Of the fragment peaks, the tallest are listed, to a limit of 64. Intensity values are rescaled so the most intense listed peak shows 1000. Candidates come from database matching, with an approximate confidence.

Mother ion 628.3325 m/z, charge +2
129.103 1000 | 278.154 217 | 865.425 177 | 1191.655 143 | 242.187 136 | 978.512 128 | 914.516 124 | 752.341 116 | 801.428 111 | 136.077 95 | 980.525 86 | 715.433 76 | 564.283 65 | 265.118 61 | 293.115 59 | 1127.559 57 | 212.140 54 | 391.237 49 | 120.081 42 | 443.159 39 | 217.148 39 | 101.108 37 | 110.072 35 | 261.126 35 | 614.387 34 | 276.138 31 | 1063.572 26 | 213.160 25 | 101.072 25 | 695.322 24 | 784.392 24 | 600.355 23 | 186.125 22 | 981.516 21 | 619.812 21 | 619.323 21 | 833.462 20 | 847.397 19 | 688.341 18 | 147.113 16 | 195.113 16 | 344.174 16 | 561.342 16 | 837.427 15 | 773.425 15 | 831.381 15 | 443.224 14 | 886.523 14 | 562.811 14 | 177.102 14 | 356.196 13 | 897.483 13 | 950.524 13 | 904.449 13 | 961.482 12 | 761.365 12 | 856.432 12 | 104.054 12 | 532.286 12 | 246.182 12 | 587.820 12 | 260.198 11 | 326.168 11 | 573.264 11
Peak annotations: 278.15 y2 +KM; 391.24 y3 +L; 561.34 y5 +GI; 833.46 y8 +SNA; 980.53 y9 +F; 1127.56 y10 +M[+15.9949]; 564.28 y10(2+); 276.14 b2 +KM[+15.9949]; 695.32 b6; 752.34 b7 +G; 865.43 b8 +I; 978.51 b9 +L; 261.13 y2-17; 532.29 y10-64(2+); 212.14 b2-64; 688.34 b7-64; 801.43 b8-64; 914.52 b9-64; 961.48 b9-17; 101.11 a1; 837.43 a8; 619.32 prec-18(2+); 619.81 prec-17(2+); 356.20 NAGI internal; 104.05 Imm-M; 120.08 Imm-F
Ranking:
1. KM[+15.9949]FSNAGILKM	0.99
Theoretical neutral mass: 1254.6465 Da | Error: +3.2 ppm | Backbone bonds with an ion: 7 of 10 | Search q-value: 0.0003 | Neutral mass: 1254.650 Da | Residues the ladder does not order: S4-A6, K10-M11

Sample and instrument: The biological source of the sample is Homo sapiens. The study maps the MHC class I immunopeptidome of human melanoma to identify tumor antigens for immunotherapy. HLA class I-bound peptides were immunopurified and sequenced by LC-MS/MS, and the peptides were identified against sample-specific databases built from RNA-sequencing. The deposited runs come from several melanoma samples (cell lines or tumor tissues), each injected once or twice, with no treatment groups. Sample details: extract: MHC class I immunoprecipitated peptides. Protease digestion: not performed. Data acquired on orbitrap.